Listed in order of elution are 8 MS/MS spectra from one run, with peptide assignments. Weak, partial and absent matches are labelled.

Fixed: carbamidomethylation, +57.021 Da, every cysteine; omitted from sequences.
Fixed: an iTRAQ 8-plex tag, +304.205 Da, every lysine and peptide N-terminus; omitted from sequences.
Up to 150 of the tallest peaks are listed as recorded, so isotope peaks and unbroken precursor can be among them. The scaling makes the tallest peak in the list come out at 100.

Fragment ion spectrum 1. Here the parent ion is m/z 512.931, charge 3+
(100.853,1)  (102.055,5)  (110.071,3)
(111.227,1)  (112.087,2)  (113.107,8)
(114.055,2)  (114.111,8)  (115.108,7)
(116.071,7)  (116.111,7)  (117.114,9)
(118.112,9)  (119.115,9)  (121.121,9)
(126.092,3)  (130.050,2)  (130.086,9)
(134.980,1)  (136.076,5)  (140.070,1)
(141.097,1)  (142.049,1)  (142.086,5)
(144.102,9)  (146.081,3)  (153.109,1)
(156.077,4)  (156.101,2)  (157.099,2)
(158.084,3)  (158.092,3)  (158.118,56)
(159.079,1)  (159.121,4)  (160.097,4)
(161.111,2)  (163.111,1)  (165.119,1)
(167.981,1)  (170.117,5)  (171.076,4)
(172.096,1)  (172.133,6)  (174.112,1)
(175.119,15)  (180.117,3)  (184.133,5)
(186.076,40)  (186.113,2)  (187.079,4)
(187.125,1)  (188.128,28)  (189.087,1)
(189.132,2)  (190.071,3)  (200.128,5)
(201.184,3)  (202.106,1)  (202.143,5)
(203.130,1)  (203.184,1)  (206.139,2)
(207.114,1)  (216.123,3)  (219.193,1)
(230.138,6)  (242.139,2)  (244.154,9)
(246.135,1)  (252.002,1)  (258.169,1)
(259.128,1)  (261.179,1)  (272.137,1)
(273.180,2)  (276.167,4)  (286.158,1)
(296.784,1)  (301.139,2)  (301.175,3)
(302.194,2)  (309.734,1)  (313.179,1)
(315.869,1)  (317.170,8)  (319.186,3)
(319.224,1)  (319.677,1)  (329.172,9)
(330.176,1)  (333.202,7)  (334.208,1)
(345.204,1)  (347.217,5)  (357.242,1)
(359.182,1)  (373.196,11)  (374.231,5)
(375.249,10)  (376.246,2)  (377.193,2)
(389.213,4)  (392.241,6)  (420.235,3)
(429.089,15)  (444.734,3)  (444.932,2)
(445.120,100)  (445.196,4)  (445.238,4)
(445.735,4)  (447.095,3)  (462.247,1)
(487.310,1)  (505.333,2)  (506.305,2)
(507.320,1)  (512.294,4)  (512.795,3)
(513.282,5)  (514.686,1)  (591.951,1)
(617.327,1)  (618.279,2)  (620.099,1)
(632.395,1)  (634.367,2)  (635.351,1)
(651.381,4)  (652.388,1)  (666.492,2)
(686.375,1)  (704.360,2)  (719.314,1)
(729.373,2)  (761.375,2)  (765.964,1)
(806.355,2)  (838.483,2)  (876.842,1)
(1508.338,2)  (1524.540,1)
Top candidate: SLEPSTGEEQR (confidence 90%)
Identified fragments: 175.119 [y(1) +R], 618.279 [y(5)], 719.314 [y(6) +T], 806.355 [y(7) +S], 392.241 [b(1) +S], 505.333 [b(2) +L], 634.367 [b(3) +E], 158.092 [y(1)-NH3], 487.310 [b(2)-H2O], 102.055 [immonium E], 112.087 [immonium R-NH3], 113.107 [reporter ion], 114.111 [reporter ion], 115.108 [reporter ion], 116.111 [reporter ion], 117.114 [reporter ion], 118.112 [reporter ion], 119.115 [reporter ion], 121.121 [reporter ion]

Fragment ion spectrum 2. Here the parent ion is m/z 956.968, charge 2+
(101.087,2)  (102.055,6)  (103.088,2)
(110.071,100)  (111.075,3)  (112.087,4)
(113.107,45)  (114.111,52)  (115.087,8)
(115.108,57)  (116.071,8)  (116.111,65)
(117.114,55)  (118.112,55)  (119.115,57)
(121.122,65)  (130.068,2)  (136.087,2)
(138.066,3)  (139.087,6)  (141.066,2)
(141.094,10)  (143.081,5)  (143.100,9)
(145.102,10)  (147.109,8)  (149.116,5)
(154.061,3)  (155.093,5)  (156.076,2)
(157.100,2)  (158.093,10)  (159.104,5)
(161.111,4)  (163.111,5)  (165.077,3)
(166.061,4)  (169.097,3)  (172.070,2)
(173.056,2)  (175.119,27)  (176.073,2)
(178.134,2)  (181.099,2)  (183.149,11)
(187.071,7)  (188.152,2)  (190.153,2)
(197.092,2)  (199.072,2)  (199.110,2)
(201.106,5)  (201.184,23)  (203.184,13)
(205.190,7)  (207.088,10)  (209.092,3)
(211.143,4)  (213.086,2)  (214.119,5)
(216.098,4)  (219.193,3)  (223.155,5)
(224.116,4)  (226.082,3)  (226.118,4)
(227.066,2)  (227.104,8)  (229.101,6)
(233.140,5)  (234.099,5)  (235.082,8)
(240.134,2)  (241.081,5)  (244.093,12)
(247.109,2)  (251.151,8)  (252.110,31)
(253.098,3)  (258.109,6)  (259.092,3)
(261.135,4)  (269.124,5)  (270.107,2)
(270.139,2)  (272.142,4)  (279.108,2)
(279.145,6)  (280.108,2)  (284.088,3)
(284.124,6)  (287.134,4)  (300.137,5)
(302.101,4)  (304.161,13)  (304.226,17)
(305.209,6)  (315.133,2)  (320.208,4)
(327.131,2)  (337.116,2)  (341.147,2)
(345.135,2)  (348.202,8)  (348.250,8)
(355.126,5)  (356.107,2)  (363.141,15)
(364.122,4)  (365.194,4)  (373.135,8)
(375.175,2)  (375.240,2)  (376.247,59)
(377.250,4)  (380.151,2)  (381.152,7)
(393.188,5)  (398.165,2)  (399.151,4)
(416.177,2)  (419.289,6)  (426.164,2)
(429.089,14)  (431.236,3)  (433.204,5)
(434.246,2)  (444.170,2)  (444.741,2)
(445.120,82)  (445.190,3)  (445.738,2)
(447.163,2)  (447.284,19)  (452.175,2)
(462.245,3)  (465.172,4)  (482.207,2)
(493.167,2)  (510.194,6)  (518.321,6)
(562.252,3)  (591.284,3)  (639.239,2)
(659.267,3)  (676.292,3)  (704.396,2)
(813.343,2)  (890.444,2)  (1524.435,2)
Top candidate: AAAADGEPLHNEEER (confidence 99%)
Identified fragments: 175.119 [y(1) +R], 304.161 [y(2) +E], 433.204 [y(3) +E], 562.252 [y(4) +E], 676.292 [y(5) +N], 813.343 [y(6) +H], 376.247 [b(1) +A], 447.284 [b(2) +A], 518.321 [b(3) +A], 704.396 [b(5) +AD], 890.444 [b(7) +GE], 158.093 [y(1)-NH3], 287.134 [y(2)-NH3], 416.177 [y(3)-NH3], 659.267 [y(5)-NH3], 348.250 [a(1)], 419.289 [a(2)], 214.119 [internal AAA], 244.093 [internal ADG], 258.109 [internal AAD], 284.088 [internal DGE-H2O], 284.124 [internal GEP], 302.101 [internal DGE], 315.133 [internal AADG], 348.202 [internal PLH], 355.126 [internal NEE-H2O], 363.141 [internal HNE-H2O], 365.194 [internal LHN], 373.135 [internal NEE], 381.152 [internal HNE], 399.151 [internal DGEP], 462.245 [internal PLHN], 510.194 [internal HNEE], 591.284 [internal PLHNE], 102.055 [immonium E], 110.071 [immonium H], 112.087 [immonium R-NH3], 305.209 [cleaved tag], 113.107 [reporter ion], 114.111 [reporter ion], 115.108 [reporter ion], 116.111 [reporter ion], 117.114 [reporter ion], 118.112 [reporter ion], 119.115 [reporter ion], 121.122 [reporter ion], 111.075 [immonium H iso1], 377.250 [b(1) iso1]

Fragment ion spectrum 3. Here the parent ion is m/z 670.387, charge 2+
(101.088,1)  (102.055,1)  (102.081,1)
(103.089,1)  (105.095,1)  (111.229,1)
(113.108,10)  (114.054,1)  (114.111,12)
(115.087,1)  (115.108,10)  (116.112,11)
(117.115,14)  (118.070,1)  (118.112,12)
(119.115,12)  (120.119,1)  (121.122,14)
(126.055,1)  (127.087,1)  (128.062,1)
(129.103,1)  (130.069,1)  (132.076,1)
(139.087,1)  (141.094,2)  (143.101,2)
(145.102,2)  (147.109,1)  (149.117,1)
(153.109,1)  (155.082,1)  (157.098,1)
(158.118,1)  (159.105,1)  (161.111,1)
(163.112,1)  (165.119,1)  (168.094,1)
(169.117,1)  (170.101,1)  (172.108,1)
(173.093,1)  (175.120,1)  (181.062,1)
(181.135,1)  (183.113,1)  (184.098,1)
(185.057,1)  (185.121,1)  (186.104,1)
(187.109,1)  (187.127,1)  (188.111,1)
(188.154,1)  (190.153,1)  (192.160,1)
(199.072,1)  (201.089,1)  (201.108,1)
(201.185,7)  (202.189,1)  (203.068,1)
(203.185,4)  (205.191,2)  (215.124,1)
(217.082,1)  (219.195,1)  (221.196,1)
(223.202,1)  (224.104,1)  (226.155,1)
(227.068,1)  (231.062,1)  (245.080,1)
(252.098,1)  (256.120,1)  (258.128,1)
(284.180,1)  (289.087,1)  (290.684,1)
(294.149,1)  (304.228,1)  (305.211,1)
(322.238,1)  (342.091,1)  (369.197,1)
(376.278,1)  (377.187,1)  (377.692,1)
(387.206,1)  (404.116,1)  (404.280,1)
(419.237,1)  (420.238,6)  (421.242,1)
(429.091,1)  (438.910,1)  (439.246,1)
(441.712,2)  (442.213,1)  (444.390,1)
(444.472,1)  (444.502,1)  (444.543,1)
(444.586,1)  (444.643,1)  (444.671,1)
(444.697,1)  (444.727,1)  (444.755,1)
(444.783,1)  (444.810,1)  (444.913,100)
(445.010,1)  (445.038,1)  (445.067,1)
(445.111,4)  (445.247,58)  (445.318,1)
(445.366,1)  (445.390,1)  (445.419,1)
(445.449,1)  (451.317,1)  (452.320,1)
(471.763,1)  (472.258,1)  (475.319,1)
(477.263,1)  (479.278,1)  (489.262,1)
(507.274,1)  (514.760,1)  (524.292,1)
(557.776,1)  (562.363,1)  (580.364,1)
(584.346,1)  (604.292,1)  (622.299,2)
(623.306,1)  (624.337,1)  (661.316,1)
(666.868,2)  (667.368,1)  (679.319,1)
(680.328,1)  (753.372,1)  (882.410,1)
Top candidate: DSDGPKL (confidence 90%)
Identified fragments: 420.238 [b(1) +D], 507.274 [b(2) +S], 622.299 [b(3) +D], 679.319 [b(4) +G], 489.262 [b(2)-H2O], 604.292 [b(3)-H2O], 661.316 [b(4)-H2O], 479.278 [a(2)], 305.211 [cleaved tag], 113.108 [reporter ion], 114.111 [reporter ion], 115.108 [reporter ion], 116.112 [reporter ion], 117.115 [reporter ion], 118.112 [reporter ion], 119.115 [reporter ion], 120.119 [reporter ion], 121.122 [reporter ion], 421.242 [b(1) iso1], 623.306 [b(3) iso1], 680.328 [b(4) iso1]

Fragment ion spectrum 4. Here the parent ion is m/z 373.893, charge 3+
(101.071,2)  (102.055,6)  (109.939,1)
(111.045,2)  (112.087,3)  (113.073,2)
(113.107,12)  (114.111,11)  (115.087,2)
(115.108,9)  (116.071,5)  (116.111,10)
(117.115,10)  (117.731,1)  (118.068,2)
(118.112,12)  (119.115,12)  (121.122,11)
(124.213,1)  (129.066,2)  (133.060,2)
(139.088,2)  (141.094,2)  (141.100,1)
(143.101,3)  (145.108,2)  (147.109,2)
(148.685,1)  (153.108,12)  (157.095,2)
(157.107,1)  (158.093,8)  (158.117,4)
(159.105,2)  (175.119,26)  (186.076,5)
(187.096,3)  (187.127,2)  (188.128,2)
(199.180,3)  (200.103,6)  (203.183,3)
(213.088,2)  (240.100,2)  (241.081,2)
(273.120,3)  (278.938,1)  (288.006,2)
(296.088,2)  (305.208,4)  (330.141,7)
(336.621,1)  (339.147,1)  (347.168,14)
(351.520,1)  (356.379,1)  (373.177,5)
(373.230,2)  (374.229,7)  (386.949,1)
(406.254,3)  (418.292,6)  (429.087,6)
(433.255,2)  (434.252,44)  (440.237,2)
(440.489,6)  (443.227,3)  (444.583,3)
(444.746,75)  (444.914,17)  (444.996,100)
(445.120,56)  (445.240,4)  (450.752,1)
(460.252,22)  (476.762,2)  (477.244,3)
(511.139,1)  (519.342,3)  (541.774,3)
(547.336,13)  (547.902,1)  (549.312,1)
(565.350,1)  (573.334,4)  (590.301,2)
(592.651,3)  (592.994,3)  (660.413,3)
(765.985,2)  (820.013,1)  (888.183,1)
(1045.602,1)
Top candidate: LEEVLGR (confidence 65%)
Identified fragments: 175.119 [y(1) +R], 573.334 [y(5)], 418.292 [b(1) +L], 547.336 [b(2) +E], 157.107 [y(1)-H2O], 158.093 [y(1)-NH3], 519.342 [a(2)], 102.055 [immonium E], 112.087 [immonium R-NH3], 305.208 [cleaved tag], 113.107 [reporter ion], 114.111 [reporter ion], 115.108 [reporter ion], 116.111 [reporter ion], 117.115 [reporter ion], 118.112 [reporter ion], 119.115 [reporter ion], 121.122 [reporter ion]

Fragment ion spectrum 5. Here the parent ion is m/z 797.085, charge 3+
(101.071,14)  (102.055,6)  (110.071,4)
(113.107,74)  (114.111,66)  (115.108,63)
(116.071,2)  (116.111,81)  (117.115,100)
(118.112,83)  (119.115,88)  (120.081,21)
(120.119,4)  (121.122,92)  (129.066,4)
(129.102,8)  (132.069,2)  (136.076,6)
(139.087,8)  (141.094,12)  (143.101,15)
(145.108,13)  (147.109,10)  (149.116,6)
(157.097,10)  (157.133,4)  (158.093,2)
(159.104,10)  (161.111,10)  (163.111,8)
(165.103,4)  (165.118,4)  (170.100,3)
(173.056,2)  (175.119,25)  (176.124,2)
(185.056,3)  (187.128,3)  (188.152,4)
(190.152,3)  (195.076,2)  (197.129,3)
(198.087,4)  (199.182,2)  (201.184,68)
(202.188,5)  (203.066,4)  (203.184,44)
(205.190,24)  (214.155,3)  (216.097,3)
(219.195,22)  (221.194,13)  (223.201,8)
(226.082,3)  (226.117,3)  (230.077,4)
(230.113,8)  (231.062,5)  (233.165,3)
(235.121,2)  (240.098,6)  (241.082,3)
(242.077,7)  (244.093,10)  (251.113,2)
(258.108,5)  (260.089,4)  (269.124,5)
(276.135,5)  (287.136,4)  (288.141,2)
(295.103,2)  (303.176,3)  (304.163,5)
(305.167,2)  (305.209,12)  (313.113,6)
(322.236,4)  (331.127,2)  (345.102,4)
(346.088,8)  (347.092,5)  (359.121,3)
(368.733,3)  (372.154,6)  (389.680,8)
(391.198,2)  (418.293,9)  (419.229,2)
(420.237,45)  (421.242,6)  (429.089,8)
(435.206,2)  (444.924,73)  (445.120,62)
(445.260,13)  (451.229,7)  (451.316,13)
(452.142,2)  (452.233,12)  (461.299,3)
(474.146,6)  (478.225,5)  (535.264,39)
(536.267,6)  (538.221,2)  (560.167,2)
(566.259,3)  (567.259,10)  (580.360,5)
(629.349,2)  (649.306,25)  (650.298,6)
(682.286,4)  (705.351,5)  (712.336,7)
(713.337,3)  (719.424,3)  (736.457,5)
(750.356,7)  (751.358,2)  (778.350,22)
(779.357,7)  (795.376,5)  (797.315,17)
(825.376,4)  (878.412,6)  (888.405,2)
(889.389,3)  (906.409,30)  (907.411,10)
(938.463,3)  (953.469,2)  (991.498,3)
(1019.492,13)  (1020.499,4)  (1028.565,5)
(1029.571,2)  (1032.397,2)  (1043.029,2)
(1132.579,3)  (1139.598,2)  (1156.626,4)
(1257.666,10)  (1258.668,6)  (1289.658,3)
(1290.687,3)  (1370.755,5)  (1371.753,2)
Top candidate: DDNEQLITQYEREK (confidence 99%)
Identified fragments: 451.316 [y(1) +K], 580.360 [y(2) +E], 736.457 [y(3) +R], 368.733 [y(3)++], 1028.565 [y(5) +YE], 1156.626 [y(6) +Q], 1257.666 [y(7) +T], 629.349 [y(7)++], 1370.755 [y(8) +I], 420.237 [b(1) +D], 535.264 [b(2) +D], 649.306 [b(3) +N], 778.350 [b(4) +E], 906.409 [b(5) +Q], 1019.492 [b(6) +L], 1132.579 [b(7) +I], 719.424 [y(3)-NH3], 1139.598 [y(6)-NH3], 888.405 [b(5)-H2O], 889.389 [b(5)-NH3], 750.356 [a(4)], 878.412 [a(5)], 991.498 [a(6)], 359.121 [internal DNE], 372.154 [internal NEQ], 101.071 [immonium Q], 102.055 [immonium E], 136.076 [immonium Y], 305.209 [cleaved tag], 113.107 [reporter ion], 114.111 [reporter ion], 115.108 [reporter ion], 116.111 [reporter ion], 117.115 [reporter ion], 118.112 [reporter ion], 119.115 [reporter ion], 120.119 [reporter ion], 121.122 [reporter ion], 421.242 [b(1) iso1], 536.267 [b(2) iso1], 650.298 [b(3) iso1], 751.358 [a(4) iso1], 779.357 [b(4) iso1], 907.411 [b(5) iso1], 1020.499 [b(6) iso1], 1029.571 [y(5) iso1], 1258.668 [y(7) iso1], 1371.753 [y(8) iso1]

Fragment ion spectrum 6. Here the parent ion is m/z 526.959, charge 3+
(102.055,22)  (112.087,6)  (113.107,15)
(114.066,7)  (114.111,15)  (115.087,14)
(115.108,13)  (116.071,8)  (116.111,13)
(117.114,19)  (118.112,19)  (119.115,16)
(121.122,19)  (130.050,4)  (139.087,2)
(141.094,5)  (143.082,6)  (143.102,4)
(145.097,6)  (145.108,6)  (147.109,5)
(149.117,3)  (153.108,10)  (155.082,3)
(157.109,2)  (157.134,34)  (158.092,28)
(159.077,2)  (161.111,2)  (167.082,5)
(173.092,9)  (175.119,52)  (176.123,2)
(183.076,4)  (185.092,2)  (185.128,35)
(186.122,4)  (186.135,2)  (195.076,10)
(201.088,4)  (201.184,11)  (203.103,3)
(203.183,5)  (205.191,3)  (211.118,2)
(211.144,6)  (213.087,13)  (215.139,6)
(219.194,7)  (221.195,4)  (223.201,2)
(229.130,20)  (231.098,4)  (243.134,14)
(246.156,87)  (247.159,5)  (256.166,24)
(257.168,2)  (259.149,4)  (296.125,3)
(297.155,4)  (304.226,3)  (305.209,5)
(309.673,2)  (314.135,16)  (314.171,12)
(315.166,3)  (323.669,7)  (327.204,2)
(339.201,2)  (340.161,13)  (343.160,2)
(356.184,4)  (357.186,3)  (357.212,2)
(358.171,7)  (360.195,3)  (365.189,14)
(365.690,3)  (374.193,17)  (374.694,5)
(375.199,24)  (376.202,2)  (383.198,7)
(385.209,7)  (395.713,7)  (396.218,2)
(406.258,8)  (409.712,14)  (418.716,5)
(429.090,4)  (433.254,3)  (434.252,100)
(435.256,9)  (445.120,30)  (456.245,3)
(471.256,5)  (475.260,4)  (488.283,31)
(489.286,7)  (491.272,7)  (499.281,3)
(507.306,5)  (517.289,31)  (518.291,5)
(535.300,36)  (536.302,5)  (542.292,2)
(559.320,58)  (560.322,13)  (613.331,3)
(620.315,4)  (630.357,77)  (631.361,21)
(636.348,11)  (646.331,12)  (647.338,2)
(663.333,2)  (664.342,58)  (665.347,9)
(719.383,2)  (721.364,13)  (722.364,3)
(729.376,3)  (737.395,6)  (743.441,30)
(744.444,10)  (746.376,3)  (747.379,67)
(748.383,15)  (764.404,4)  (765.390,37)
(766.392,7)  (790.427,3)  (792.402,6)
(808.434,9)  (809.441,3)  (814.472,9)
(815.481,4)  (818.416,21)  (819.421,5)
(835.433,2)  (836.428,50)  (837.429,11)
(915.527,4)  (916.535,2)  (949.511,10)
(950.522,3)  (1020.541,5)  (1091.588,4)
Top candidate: ETETALAALEAR (confidence 99%)
Identified fragments: 175.119 [y(1) +R], 246.156 [y(2) +A], 375.199 [y(3) +E], 488.283 [y(4) +L], 559.320 [y(5) +A], 630.357 [y(6) +A], 743.441 [y(7) +L], 814.472 [y(8) +A], 915.527 [y(9) +T], 434.252 [b(1) +E], 535.300 [b(2) +T], 664.342 [b(3) +E], 765.390 [b(4) +T], 836.428 [b(5) +A], 949.511 [b(6) +L], 1020.541 [b(7) +A], 1091.588 [b(8) +A], 157.109 [y(1)-H2O], 158.092 [y(1)-NH3], 229.130 [y(2)-NH3], 357.186 [y(3)-H2O], 358.171 [y(3)-NH3], 471.256 [y(4)-NH3], 542.292 [y(5)-NH3], 613.331 [y(6)-NH3], 517.289 [b(2)-H2O], 646.331 [b(3)-H2O], 747.379 [b(4)-H2O], 818.416 [b(5)-H2O], 406.258 [a(1)], 507.306 [a(2)], 636.348 [a(3)], 737.395 [a(4)], 808.434 [a(5)], 115.087 [internal AA-CO], 143.082 [internal AA], 145.097 [internal TA-CO], 155.082 [internal TA-H2O], 157.134 [internal AL-CO], 173.092 [internal TA], 183.076 [internal EA-H2O], 185.128 [internal AL], 201.088 [internal EA], 203.103 [internal TE-CO], 213.087 [internal TE-H2O], 215.139 [internal LE-CO], 231.098 [internal TE], 243.134 [internal LE], 256.166 [internal ALA], 314.171 [internal ALE], 327.204 [internal ALAA], 357.212 [internal TALA], 385.209 [internal AALE], 102.055 [immonium E], 112.087 [immonium R-NH3], 305.209 [cleaved tag], 113.107 [reporter ion], 114.111 [reporter ion], 115.108 [reporter ion], 116.111 [reporter ion], 117.114 [reporter ion], 118.112 [reporter ion], 119.115 [reporter ion], 121.122 [reporter ion], 176.123 [y(1) iso1], 186.135 [internal AL iso1], 247.159 [y(2) iso1], 257.168 [internal ALA iso1], 376.202 [y(3) iso1], 435.256 [b(1) iso1], 489.286 [y(4) iso1], 518.291 [b(2)-H2O iso1], 536.302 [b(2) iso1], 560.322 [y(5) iso1], 631.361 [y(6) iso1], 647.338 [b(3)-H2O iso1], 665.347 [b(3) iso1], 744.444 [y(7) iso1], 748.383 [b(4)-H2O iso1], 766.392 [b(4) iso1], 809.441 [a(5) iso1], 815.481 [y(8) iso1], 819.421 [b(5)-H2O iso1], 837.429 [b(5) iso1], 916.535 [y(9) iso1], 950.522 [b(6) iso1]

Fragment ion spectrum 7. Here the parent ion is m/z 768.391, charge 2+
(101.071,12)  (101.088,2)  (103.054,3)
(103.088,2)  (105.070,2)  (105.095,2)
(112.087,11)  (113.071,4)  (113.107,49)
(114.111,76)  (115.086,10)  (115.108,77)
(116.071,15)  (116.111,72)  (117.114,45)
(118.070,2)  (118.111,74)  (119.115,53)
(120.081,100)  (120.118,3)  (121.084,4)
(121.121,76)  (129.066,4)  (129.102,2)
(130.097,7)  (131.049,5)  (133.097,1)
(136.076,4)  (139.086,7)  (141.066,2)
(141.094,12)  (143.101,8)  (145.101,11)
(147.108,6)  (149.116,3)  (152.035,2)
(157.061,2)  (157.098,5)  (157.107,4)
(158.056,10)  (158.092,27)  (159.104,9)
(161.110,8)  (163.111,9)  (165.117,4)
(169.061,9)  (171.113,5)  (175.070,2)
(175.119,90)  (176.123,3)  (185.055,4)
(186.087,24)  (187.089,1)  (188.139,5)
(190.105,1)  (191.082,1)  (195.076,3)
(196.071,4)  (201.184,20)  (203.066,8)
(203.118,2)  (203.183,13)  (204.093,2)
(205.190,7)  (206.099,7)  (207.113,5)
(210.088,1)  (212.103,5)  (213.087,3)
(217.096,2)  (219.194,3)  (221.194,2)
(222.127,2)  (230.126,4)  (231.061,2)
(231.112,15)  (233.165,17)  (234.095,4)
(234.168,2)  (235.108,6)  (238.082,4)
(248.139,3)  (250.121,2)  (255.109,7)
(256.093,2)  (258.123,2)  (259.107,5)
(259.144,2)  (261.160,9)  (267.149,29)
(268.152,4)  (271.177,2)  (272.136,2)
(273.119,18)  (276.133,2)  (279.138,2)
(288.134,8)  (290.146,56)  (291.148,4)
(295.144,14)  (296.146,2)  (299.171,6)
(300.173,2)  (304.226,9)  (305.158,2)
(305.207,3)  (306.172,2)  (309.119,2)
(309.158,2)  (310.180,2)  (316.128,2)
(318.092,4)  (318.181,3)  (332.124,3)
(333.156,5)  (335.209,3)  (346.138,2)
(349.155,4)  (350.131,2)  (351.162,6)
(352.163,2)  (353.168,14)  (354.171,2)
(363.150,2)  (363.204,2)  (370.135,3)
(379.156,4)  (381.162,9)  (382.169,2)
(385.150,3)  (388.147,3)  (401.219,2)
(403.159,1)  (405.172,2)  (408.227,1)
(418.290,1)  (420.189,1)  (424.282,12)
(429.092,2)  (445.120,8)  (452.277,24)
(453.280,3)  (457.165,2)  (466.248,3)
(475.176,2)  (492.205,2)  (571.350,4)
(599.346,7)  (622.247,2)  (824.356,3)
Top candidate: FFLGQFSDDR (confidence 99%)
Identified fragments: 175.119 [y(1) +R], 290.146 [y(2) +D], 405.172 [y(3) +D], 492.205 [y(4) +S], 824.356 [y(7) +GQF], 452.277 [b(1) +F], 599.346 [b(2) +F], 157.107 [y(1)-H2O], 158.092 [y(1)-NH3], 272.136 [y(2)-H2O], 273.119 [y(2)-NH3], 388.147 [y(3)-NH3], 475.176 [y(4)-NH3], 622.247 [y(5)-NH3], 424.282 [a(1)], 571.350 [a(2)], 299.171 [internal LGQ], 318.092 [internal SDD], 318.181 [internal FLG], 332.124 [internal FSD-H2O], 333.156 [internal GQF], 350.131 [internal FSD], 420.189 [internal GQFS], 101.071 [immonium Q], 112.087 [immonium R-NH3], 113.107 [reporter ion], 114.111 [reporter ion], 115.108 [reporter ion], 116.111 [reporter ion], 117.114 [reporter ion], 118.111 [reporter ion], 119.115 [reporter ion], 120.118 [reporter ion], 121.121 [reporter ion], 176.123 [y(1) iso1], 291.148 [y(2) iso1], 300.173 [internal LGQ iso1], 453.280 [b(1) iso1]

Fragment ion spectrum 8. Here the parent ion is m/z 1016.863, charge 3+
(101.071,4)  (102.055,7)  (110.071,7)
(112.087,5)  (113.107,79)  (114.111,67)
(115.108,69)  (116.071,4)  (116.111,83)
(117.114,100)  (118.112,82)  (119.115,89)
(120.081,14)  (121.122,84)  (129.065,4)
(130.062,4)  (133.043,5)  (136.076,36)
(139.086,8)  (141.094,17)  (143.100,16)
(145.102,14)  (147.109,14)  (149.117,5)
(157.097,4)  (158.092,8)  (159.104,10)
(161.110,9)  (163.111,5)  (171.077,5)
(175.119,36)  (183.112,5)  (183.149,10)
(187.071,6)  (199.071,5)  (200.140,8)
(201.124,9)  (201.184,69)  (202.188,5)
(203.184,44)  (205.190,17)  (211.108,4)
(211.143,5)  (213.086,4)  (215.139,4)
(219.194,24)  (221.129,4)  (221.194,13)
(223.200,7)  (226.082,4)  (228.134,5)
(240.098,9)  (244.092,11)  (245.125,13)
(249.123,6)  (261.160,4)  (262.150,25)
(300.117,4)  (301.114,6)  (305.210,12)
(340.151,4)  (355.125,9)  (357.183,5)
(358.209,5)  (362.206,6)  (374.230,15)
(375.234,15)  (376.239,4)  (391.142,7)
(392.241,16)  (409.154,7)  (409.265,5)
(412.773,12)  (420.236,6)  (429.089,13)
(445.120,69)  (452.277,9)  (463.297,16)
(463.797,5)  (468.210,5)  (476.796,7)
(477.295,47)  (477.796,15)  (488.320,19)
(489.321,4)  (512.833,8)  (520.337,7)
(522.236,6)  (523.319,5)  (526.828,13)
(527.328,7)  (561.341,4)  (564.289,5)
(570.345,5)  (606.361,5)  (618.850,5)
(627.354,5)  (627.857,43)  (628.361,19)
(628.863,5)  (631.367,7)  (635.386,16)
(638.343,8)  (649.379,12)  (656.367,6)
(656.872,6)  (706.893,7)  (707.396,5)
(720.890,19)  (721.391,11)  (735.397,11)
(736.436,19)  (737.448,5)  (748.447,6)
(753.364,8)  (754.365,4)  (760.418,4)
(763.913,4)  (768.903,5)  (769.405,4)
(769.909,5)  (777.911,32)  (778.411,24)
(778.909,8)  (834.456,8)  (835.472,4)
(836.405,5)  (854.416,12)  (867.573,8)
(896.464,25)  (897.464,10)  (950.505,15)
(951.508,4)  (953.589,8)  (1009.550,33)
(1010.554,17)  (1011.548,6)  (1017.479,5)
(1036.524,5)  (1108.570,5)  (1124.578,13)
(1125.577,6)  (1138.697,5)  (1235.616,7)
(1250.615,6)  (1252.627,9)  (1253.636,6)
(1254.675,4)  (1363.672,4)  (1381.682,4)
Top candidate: SKEVSDGENLEQDLCTFLISR (confidence 99%)
Identified fragments: 175.119 [y(1) +R], 262.150 [y(2) +S], 375.234 [y(3) +I], 488.320 [y(4) +L], 635.386 [y(5) +F], 736.436 [y(6) +T], 896.464 [y(7) +C], 1009.550 [y(8) +L], 1124.578 [y(9) +D], 1252.627 [y(10) +Q], 1381.682 [y(11) +E], 392.241 [b(1) +S], 412.773 [b(2)++ +K], 953.589 [b(3) +E], 477.295 [b(3)++], 526.828 [b(4)++ +V], 570.345 [b(5)++ +S], 627.857 [b(6)++ +D], 656.367 [b(7)++ +G], 720.890 [b(8)++ +E], 777.911 [b(9)++ +N], 834.456 [b(10)++ +L], 158.092 [y(1)-NH3], 245.125 [y(2)-NH3], 358.209 [y(3)-NH3], 1235.616 [y(10)-NH3], 1363.672 [y(11)-H2O], 561.341 [b(5)-H2O++], 618.850 [b(6)-H2O++], 768.903 [b(9)-H2O++], 301.114 [internal GEN], 362.206 [internal TFL], 391.142 [internal CTF-H2O], 409.154 [internal CTF], 522.236 [internal LCTF], 748.447 [internal KEVS], 101.071 [immonium Q], 102.055 [immonium E], 112.087 [immonium R-NH3], 133.043 [immonium C(cam)], 305.210 [cleaved tag], 113.107 [reporter ion], 114.111 [reporter ion], 115.108 [reporter ion], 116.111 [reporter ion], 117.114 [reporter ion], 118.112 [reporter ion], 119.115 [reporter ion], 121.122 [reporter ion], 376.239 [y(3) iso1], 477.796 [b(3)++ iso1], 489.321 [y(4) iso1], 527.328 [b(4)++ iso1], 628.361 [b(6)++ iso1], 628.863 [b(6)++ iso2], 656.872 [b(7)++ iso1], 721.391 [b(8)++ iso1], 737.448 [y(6) iso1], 769.405 [b(9)-H2O++ iso1], 769.909 [b(9)-H2O++ iso2], 778.411 [b(9)++ iso1], 778.909 [b(9)++ iso2], 897.464 [y(7) iso1], 1010.554 [y(8) iso1], 1011.548 [y(8) iso2], 1125.577 [y(9) iso1], 1253.636 [y(10) iso1]

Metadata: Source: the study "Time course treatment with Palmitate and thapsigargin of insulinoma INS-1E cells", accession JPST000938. Material from Rattus rattus was analysed. Sample conditions: material: INS-1E insulinoma cells; strain: INS-1E. Protease for the digest: trypsin. Acquisition details: instrument LTQ Orbitrap Velos, fragmentation HCD.